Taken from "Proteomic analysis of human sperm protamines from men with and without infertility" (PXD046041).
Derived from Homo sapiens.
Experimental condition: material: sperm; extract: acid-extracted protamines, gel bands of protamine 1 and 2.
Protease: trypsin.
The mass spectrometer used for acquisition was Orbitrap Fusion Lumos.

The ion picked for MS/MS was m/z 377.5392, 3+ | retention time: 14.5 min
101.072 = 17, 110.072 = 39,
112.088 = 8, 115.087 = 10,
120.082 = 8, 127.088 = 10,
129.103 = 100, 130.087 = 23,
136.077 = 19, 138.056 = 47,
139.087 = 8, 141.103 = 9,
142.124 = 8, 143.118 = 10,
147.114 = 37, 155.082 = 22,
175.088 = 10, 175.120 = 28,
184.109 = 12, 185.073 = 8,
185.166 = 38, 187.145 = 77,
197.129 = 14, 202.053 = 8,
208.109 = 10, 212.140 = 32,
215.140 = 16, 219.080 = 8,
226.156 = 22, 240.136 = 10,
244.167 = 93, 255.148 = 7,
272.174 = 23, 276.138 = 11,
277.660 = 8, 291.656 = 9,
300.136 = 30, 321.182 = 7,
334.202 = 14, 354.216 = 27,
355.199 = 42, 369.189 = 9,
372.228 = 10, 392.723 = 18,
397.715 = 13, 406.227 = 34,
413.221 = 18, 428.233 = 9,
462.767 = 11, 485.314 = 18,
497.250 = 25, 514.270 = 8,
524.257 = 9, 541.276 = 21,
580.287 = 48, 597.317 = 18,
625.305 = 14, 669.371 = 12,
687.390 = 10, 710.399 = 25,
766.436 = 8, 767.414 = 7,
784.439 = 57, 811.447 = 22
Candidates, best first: {"AM[+15.9949]KPW[+15.9949]IQPK": "90%"}
PTMs: oxidation on M2 and oxidation on W5
Calculated mass: 1129.5954 Da
Matched intensity: 41%
Protein: Alpha-S2-casein (CSN1S2, P02663)
Location: 204-212
Measured neutral mass: 1129.596 Da
Residues whose order the peaks leave open: A1-M2
What each peak is: 101.072 (imm. Q), 129.103 (y1-H2O), 130.087 (y1-NH3), 147.114 (y1), 155.082 (b2-CH4SO), 219.080 (b2), 226.156 (y2-H2O), 244.167 (y2), 354.216 (y3-H2O), 355.199 (y3-NH3), 372.228 (y3), 392.723 (y6^2+), 413.221 (int. PW[+15.9949]I), 428.233 (int. KPW[+15.9949]), 485.314 (y4), 541.276 (int. PW[+15.9949]IQ), 687.390 (y5), 767.414 (y6-NH3), 784.439 (y6)